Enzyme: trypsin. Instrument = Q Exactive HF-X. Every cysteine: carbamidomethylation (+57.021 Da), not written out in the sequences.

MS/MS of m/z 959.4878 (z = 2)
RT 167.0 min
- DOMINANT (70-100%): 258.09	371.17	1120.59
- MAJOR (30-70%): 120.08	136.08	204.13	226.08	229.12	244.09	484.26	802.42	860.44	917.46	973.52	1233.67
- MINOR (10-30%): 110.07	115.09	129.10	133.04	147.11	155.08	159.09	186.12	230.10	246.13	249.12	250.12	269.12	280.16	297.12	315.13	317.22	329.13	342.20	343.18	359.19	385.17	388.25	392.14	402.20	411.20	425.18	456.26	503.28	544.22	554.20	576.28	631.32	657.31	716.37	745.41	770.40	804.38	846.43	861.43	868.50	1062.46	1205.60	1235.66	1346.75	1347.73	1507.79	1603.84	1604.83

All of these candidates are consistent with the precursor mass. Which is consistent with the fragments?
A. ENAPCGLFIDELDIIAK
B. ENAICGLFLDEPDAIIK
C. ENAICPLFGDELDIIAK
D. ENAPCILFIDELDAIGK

Candidate D: ENAPCILFIDELDAIGK. How many b and y ions does each candidate match? 6 for A, 5 for B, 8 for C and 15 for D.

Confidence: 0.99
Annotated peaks: 147.11 [y(1)] | 204.13 [y(2)] | 317.22 [y(3)] | 388.25 [y(4)] | 503.28 [y(5)] | 745.41 [y(7)] | 860.44 [y(8)] | 973.52 [y(9)] | 1120.59 [y(10)] | 1233.67 [y(11)] | 1346.75 [y(12)] | 1603.84 [y(14)] | 802.42 [y(14)^2] | 244.09 [b(2)] | 315.13 [b(3)] | 129.10 [y(1)-H2O] | 186.12 [y(2)-H2O] | 226.08 [b(2)-H2O] | 297.12 [b(3)-H2O] | 554.20 [b(5)-H2O] | 229.12 [internal ID] | 230.10 [internal PC-CO] | 258.09 [internal PC] | 329.13 [internal APC] | 371.17 [internal PCI] | 484.26 [internal PCIL] | 631.32 [internal PCILF] | 120.08 [imm. F] | 133.04 [imm. C(cam)]